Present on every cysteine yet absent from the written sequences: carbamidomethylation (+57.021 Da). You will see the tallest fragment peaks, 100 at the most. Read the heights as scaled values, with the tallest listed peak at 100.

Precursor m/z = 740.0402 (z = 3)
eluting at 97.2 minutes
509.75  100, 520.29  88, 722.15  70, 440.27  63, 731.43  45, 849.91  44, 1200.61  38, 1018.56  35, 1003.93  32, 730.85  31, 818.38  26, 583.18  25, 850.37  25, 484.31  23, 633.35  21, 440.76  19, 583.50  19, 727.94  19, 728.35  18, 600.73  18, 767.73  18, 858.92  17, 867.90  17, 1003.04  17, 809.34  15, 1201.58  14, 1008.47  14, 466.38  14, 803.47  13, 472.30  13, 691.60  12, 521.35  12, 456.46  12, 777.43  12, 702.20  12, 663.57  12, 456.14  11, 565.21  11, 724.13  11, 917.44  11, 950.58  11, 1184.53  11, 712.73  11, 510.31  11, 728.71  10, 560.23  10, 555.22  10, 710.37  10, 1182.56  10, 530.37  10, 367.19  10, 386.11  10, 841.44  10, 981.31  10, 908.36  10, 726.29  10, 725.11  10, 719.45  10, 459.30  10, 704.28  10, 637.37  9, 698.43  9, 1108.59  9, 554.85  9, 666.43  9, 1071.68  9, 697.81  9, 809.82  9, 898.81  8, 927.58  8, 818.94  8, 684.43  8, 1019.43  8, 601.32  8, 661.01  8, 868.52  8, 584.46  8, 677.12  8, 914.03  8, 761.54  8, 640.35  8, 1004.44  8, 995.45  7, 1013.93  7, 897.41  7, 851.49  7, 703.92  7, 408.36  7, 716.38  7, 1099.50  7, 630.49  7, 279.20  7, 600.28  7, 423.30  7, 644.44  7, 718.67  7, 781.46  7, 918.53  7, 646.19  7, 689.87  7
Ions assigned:
423.30,y3
520.29,y4
633.35,y5
761.54,y6
1018.56,y8
509.75,y8 2+
710.37,y12 2+
818.38,y14 2+
867.90,y15 2+
917.44,y16 2+
484.31,b5
684.43,b7
927.58,b9
1099.50,b11
1200.61,b12
600.73,b12 2+
849.91,b16 2+
367.19,b4-H2O
666.43,b7-H2O
781.46,b8-H2O
1182.56,b12-H2O
640.35,b13-H2O 2+
521.35,y4 isotope
1019.43,y8 isotope
1201.58,b12 isotope
Top hit: LASLVVTDQGDTPCQLPTFR [99%]
Mods: only the fixed ones; Precursor mass error: -5.0 ppm; Share of listed intensity explained: 36%; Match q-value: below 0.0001; Protein match: Uncharacterized protein (AB1Y20_014448, A0AB34IGT1); Taxon: Prymnesium parvum; Stretches of unproven order: L1-L4, G10-D11, P13-C14, T18-R20

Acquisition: The specimen is from Prymnesium parvum. The sample: strain: 12B1; material: lyophilized cell pellet; extract: tryptic peptides (urea/SDS lysate). The digesting enzyme was trypsin. Recorded with CID fragmentation (instrument: Orbitrap Fusion). MS2 resolution: low (0.5 m/z tolerance).